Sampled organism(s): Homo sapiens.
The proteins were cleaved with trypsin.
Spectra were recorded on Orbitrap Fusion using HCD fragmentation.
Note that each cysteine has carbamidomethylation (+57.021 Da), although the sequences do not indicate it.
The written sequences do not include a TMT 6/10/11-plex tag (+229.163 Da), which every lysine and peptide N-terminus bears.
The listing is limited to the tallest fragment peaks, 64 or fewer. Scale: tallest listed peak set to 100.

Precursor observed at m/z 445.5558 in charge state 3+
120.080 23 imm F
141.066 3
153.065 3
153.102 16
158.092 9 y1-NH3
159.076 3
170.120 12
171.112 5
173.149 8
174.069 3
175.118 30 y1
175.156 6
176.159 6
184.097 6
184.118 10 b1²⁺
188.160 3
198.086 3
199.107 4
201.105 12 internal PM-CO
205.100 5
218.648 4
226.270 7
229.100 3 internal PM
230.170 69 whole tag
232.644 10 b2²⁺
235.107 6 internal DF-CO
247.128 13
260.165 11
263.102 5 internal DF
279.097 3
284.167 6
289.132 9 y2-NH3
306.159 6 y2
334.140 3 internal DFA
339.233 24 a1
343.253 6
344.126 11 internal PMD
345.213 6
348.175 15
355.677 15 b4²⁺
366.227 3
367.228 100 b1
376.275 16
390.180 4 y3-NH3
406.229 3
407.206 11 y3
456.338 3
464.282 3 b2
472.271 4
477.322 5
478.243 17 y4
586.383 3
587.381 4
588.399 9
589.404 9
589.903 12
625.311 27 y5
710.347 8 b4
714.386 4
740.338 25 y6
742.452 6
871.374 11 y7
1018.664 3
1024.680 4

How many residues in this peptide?
9 residues.

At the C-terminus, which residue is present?
The residue is arginine (R).

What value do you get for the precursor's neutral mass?
1333.646 Da [(m/z − 1.00728) × 3].

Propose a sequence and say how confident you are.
{"HPMDFATMR": 0.99}

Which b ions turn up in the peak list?
b1, b2 and b4.

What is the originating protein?
Bromodomain-containing protein 1 (BRD1, O95696), residues 605 to 613.

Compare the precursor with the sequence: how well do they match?
Taking 445.5564 as the calculated m/z, the error equals -1.4 ppm.